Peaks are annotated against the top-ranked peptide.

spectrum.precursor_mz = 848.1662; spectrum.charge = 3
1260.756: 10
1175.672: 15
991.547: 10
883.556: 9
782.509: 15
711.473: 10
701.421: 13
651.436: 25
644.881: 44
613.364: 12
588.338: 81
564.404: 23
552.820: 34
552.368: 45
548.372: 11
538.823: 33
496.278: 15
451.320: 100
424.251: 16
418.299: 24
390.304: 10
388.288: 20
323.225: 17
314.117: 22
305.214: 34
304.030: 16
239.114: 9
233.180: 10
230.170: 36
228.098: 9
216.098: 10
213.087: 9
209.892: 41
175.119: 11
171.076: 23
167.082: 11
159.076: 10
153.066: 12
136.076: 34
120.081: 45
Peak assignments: 451.320 y1 +K[TMTpro], 552.368 y2 +T, 651.436 y3 +V, 424.251 b5^2, 991.547 b7 +SG, 496.278 b7^2, 552.820 b8^2 +I, 1175.672 b9 +A, 588.338 b9^2, 644.881 b10^2 +L, 701.421 b11^2 +L, 216.098 TN internal, 120.081 imm. F, 305.214 tag ion
Ranked matches:
- [TMTpro]-RTAVDSGIALLTNFQVTK[TMTpro] (0.99)
Modified residues: a TMTpro tag on the N-terminus and a TMTpro tag on K18
Formula: C101[13C]14H194N26[15N]4O33
Theoretical neutral mass: 2541.4776 Da
Precursor mass error: -0.3 ppm
Cleavages seen: 9 of 17
Protein match: Carbamoyl-phosphate synthase [ammonia], mitochondrial (Cps1, P07756)
Location: 1454-1471
Taxon: Rattus norvegicus
Order taken from the database: R1-D5, S6-G7, T12-Q15

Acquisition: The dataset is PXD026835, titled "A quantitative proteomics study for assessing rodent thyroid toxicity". Sample source (organism): Rattus norvegicus. Sample conditions: strain: Wistar (RjHan:WI), male; material: liver; fraction: 1. The proteins underwent trypsin digestion. Acquisition details: instrument Q Exactive HF, fragmentation HCD.